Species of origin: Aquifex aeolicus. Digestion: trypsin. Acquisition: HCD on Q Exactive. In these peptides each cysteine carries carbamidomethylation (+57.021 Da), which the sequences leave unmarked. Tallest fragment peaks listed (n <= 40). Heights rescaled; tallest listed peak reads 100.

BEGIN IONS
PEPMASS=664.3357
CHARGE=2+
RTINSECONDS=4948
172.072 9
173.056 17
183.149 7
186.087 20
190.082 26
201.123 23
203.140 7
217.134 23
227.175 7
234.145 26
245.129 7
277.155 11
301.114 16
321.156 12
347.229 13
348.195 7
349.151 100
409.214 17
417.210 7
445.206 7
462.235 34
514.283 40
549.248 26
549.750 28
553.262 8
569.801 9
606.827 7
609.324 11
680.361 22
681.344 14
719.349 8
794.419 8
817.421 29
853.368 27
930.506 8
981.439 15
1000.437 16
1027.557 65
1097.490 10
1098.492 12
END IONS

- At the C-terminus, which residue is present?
  The residue is lysine (K).

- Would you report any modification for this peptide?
  The answer is no.

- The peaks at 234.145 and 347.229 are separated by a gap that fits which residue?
  Gap: 113.084 | Match: leucine or isoleucine (L/I) | Residue mass: 113.084

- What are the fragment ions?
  {"173.056": "b2", "234.145": "y2", "301.114": "b3", "347.229": "y3", "409.214": "y7 2+", "514.283": "y9 2+", "569.801": "y10-NH3 2+", "606.827": "y11 2+", "609.324": "y5", "680.361": "y6", "719.349": "b7", "817.421": "y7", "930.506": "y8", "981.439": "b9", "1027.557": "y9"}

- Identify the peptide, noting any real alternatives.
  DGQPLHAFDLSK
Assignment confidence: 0.99
Likely also present: EVPFGQDGDFSK (2+), giving y5 553.262, y8 853.368, y9 1000.437, y10 1097.490